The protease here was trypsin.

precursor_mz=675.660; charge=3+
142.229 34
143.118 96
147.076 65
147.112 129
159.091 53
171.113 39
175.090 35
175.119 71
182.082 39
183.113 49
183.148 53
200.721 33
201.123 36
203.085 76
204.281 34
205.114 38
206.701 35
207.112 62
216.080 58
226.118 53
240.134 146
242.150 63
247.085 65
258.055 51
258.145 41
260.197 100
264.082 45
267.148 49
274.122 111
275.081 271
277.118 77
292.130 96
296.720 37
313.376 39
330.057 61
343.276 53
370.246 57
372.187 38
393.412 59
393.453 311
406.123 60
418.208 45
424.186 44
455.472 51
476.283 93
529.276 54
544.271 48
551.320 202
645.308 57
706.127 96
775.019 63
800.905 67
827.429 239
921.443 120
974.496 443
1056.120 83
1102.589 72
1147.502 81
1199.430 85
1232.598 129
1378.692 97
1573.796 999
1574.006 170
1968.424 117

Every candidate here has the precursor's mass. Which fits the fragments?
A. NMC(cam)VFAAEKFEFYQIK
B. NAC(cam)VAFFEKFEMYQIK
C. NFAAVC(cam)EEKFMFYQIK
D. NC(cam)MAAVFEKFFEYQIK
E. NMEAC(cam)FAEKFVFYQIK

D, sequence NC(cam)MAAVFEKFFEYQIK.

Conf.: 99%
Ions assigned: 147.112 (y1); 260.197 (y2); 551.320 (y4); 827.429 (y6); 974.496 (y7); 1102.589 (y8); 1378.692 (y10); 275.081 (b2); 406.123 (b3); 370.246 (y3-H2O); 258.055 (b2-NH3); 247.085 (a2); 242.150 (internal AAV); 274.122 (internal MAA); 424.186 (internal FFE)